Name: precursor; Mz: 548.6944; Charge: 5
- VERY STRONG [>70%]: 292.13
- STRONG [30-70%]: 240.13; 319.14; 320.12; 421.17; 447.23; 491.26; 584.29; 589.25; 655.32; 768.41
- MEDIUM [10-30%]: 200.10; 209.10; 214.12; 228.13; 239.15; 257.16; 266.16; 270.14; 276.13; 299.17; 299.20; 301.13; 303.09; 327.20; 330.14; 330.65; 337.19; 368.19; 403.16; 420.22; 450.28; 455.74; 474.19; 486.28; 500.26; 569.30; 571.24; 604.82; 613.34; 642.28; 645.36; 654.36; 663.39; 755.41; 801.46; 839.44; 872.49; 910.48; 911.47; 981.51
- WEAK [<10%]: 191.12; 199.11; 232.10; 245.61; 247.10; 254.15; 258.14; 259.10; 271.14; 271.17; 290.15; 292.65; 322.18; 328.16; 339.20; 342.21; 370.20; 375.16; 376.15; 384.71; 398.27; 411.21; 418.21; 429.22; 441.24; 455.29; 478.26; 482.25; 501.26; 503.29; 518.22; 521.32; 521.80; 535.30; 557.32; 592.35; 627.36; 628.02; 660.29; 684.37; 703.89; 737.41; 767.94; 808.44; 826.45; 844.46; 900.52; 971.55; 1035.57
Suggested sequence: (+57.02)-DFTPAAQAAFQKVVAGVAAALAHKYH
Est. probability: 75%
Not ruled out: anything else 25%
Neutral mass: 2738.436 Da
Identified fragments:
* 292.13 = a2
* 421.17 = b3
* 320.12 = b2
* 584.29 = y4
* 655.32 = y5
* 319.14 = y2
* 240.13 = internal PAA
* 589.25 = b5
* 491.26 = y9²⁺
* 768.41 = y6
* 447.23 = y3
* 276.13 = internal FQ
* 266.16 = internal HK
* 604.82 = y12²⁺
* 228.13 = internal VAG
* 839.44 = y7
* 571.24 = b5-H2O
* 270.14 = internal TPA
* 368.19 = internal PAAQ
* 981.51 = y9
* 403.16 = b3-H2O
* 200.10 = internal AQ
* 420.22 = y7²⁺
* 337.19 = internal AHK
* 209.10 = internal AH
* 569.30 = y11²⁺
* 654.36 = y13²⁺
* 910.48 = y8
* 327.20 = internal VVAG
* 455.74 = y8²⁺
* 257.16 = internal QK
* 214.12 = internal AAA
* 450.28 = internal LAHK
* 299.17 = internal AGVA
* 642.28 = b6-H2O
* 301.13 = y2-H2O
* 503.29 = internal FQKV
* 703.89 = y14²⁺
* 271.14 = internal AAQ
* 660.29 = b6
* 199.11 = internal TP
* 518.22 = b4
* 322.18 = internal LAH
* 384.71 = y6²⁺
* 767.94 = y15²⁺
* 292.65 = y4²⁺
* 455.29 = internal QKVV
* 429.22 = y3-H2O
* 418.21 = internal QAAF
* 290.15 = internal AAF
* 328.16 = y5²⁺
* 398.27 = internal KVVA

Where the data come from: The proteins were cleaved with trypsin. Fragmentation = HCD.